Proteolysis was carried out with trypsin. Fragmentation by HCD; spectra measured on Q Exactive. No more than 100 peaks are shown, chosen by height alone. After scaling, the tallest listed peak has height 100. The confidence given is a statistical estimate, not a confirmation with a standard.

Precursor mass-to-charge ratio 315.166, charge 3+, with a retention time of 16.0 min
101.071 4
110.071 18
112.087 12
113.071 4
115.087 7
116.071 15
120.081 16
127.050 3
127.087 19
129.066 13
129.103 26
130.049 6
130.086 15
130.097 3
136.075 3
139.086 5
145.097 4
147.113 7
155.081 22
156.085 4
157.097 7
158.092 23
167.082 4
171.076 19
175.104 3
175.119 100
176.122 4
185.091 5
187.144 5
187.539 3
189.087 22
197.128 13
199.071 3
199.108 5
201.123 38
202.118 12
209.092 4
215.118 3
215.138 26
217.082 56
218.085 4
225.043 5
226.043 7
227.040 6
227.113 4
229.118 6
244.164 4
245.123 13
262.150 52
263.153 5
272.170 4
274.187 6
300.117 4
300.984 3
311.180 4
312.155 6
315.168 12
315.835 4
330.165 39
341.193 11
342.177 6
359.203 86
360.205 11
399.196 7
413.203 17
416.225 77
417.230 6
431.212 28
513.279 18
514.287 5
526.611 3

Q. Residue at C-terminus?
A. Arginine [R].

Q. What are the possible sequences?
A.
1. TDITPGPSR, 99%

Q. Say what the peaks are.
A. 112.087: immonium R-NH3, 127.087: internal PG-CO, 155.081: internal PG, 156.085: internal PG 13C, 157.097: internal PS-CO, 158.092: y1-NH3, 167.082: internal PS-H2O, 175.119: y1, 176.122: y1 13C, 185.091: internal PS, 187.144: internal IT-CO, 189.087: a2, 197.128: internal IT-H2O, 199.071: b2-H2O, 199.108: internal TP, 201.123: internal DI-CO, 215.138: internal IT, 217.082: b2, 218.085: b2 13C, 229.118: internal DI, 245.123: y2-NH3, 262.150: y2, 263.153: y2 13C, 312.155: b3-H2O, 315.168: precursor+++, 330.165: b3, 341.193: y3-H2O, 342.177: y3-NH3, 359.203: y3, 360.205: y3 13C, 399.196: y4-NH3, 413.203: b4-H2O, 416.225: y4, 417.230: y4 13C, 431.212: b4, 513.279: y5